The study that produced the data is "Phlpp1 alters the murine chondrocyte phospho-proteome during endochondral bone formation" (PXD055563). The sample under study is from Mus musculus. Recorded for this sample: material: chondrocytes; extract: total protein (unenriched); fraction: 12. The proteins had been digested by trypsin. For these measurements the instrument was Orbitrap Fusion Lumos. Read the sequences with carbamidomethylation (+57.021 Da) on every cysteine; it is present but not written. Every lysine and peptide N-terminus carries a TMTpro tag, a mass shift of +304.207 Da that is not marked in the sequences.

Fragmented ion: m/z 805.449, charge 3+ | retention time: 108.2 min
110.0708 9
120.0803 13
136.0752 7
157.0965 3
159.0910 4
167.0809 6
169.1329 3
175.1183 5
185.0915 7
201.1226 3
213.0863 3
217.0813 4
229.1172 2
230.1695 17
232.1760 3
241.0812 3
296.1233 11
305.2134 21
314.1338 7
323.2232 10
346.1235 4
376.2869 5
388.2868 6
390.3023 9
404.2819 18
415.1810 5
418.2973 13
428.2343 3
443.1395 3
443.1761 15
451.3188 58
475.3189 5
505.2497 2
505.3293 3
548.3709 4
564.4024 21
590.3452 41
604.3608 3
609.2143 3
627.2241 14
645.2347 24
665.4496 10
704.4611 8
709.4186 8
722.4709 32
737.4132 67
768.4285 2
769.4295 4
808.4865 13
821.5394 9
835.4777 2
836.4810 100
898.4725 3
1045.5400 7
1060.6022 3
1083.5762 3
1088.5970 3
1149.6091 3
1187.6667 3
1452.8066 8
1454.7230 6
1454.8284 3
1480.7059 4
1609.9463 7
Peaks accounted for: [(451.3188, "y(1)"), (564.4024, "y(2)"), (665.4496, "y(3)"), (722.4709, "y(4)"), (821.5394, "y(5)"), (404.2819, "b(1)"), (475.3189, "b(2)"), (590.3452, "b(3)"), (737.4132, "b(4)"), (836.4810, "b(5)"), (1149.6091, "b(8)"), (1480.7059, "b(11)"), (704.4611, "y(4)-H2O"), (376.2869, "a(1)"), (709.4186, "a(4)"), (808.4865, "a(5)"), (157.0965, "internal VG"), (167.0809, "internal PS-H2O"), (185.0915, "internal PS"), (201.1226, "internal DL-CO"), (217.0813, "internal SE"), (229.1172, "internal DL"), (296.1233, "internal PSE-H2O"), (314.1338, "internal PSE"), (346.1235, "internal SEE"), (443.1761, "internal PSEE"), (645.2347, "internal PSEESD"), (120.0803, "immonium F"), (305.2134, "tag ion")]
Peptide call: VADFVPSEESDLVGTLK
Estimated probability: 99%
Alternative assignments: n/a
PTMs: only the fixed ones | Elemental formula: C96[13C]14H178N20[15N]4O35 | Calculated mass: 2413.3238 Da | Intensity explained: 74% | Bonds covered: 12 of 16 | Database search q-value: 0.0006 | Neutral mass: 2413.325 Da | Stretches of unproven order: P6-E8, E9-D11